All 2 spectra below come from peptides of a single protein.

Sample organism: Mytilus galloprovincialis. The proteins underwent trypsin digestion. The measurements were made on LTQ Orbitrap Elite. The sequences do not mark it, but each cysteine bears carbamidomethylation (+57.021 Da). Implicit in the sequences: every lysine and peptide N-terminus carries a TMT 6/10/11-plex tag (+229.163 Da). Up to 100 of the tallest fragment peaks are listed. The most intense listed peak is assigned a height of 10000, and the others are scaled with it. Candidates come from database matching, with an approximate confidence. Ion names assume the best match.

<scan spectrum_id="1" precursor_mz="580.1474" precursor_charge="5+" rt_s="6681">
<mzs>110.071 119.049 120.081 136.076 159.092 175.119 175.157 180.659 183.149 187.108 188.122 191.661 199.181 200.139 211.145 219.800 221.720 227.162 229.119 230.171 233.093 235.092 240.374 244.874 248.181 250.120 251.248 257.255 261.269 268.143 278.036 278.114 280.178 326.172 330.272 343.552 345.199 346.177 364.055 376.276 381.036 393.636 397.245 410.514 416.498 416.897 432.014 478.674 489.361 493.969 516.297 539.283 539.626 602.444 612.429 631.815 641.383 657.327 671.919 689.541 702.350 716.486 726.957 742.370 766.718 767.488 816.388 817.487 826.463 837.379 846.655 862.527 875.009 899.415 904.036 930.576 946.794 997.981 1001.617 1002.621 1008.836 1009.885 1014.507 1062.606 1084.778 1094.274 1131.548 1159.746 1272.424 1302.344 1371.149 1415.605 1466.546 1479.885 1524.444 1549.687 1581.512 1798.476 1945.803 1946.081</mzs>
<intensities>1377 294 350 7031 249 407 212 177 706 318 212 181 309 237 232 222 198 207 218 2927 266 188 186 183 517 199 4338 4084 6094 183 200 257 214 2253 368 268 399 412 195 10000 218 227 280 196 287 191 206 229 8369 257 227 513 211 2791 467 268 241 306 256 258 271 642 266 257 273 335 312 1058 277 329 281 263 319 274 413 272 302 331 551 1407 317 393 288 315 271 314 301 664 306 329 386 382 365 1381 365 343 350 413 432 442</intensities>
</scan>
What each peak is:
376.28	y1+ +K
489.36	y2+ +L
602.44	y3+ +L
716.49	y4+ +N
345.20	b1+ +D
817.49	b3+ +KD
671.92	b6++ +KPA
1479.89	b7+ +H
493.97	b7+++
862.53	y5-NH3+
183.15	PL-CO internal
211.15	PL internal
229.12	LD internal
250.12	NY-CO internal
278.11	NY internal
326.17	PLD internal
516.30	PAHPL internal
539.28	PLDVN internal
641.38	DKPA internal
702.35	PLDVNY internal
110.07	immonium H
136.08	immonium Y
230.17	cleaved tag
Plausible peptides:
* DKDKPAHPLDVNYNLLK - firm

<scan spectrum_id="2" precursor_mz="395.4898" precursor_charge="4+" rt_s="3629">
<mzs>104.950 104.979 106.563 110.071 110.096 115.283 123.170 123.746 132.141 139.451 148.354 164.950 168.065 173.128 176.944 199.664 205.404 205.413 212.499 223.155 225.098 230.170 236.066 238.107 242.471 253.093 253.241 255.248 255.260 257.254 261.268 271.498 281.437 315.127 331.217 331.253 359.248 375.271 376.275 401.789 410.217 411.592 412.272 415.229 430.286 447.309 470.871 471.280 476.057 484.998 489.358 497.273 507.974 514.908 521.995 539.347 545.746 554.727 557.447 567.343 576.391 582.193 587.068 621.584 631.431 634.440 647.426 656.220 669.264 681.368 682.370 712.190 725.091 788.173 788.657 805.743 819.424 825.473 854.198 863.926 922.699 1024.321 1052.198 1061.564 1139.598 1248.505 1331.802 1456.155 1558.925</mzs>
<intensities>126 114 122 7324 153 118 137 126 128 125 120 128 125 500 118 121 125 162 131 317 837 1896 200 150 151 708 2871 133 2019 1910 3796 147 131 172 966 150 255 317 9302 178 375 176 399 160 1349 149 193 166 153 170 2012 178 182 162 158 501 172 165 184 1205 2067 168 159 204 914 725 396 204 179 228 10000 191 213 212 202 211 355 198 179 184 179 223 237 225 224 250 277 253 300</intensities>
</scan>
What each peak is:
376.28	y1+ +K
489.36	y2+ +L
576.39	y3+ +S
647.43	y4+ +A
331.22	b1+ +T
430.29	b2+ +V
567.34	b3+ +H
682.37	b4+ +D
819.42	b5+ +H
410.22	b5++
359.25	y1-NH3+
412.27	b2-H2O+
539.35	a3+
225.10	HD-CO internal
253.09	HD internal
110.07	immonium H
230.17	cleaved tag
Plausible peptides:
* TVHDHIASLK - firm

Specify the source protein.
Poly [ADP-ribose] polymerase (MGAL_10B072802, A0A8B6CNC1).

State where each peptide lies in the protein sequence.
TVHDHIASLK (29-38), DKDKPAHPLDVNYNLLK (304-320).

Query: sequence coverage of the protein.
27 of 528 residues, which is 5%.